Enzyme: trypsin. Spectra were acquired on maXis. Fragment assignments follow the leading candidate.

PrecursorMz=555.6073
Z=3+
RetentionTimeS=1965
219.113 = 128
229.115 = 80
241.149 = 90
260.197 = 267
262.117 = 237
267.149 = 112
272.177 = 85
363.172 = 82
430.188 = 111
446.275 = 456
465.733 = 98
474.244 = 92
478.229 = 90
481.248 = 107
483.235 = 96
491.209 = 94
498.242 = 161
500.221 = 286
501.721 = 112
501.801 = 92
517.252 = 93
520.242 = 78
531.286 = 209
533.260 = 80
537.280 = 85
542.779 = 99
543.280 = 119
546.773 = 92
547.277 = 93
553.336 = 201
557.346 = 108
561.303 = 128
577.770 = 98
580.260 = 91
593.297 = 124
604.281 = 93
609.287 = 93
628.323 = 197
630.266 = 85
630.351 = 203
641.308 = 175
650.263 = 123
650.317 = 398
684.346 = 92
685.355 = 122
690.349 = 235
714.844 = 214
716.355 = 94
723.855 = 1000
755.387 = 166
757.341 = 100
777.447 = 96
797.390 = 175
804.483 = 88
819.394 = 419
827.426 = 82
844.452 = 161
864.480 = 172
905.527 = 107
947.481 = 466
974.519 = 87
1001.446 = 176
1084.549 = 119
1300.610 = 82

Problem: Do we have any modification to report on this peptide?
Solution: No modification to report.

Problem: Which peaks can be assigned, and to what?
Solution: 219.113 b2; 260.197 y2; 262.117 FN internal; 446.275 y3; 465.733 y7-NH3++; 474.244 y7++; 542.779 y8++; 543.280 y8++ 13C; 561.303 y4; 593.297 y9++; 641.308 y10-H2O++; 650.317 y10++; 690.349 y5; 714.844 y11-H2O++; 723.855 y11++; 797.390 y12++; 819.394 y6; 947.481 y7; 1084.549 y8

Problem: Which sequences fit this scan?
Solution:
#1 AFFNTHKEEDWLK (0.99)

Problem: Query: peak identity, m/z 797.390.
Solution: m/z 797.390 is identified as y12++, representing the last 12 residues (FFNTHKEEDWLK), charge 2+.

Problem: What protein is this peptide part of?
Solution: Serrate RNA effector molecule (SE, Q9ZVD0), residues 232 to 244; number of other genes with the same peptide: 1.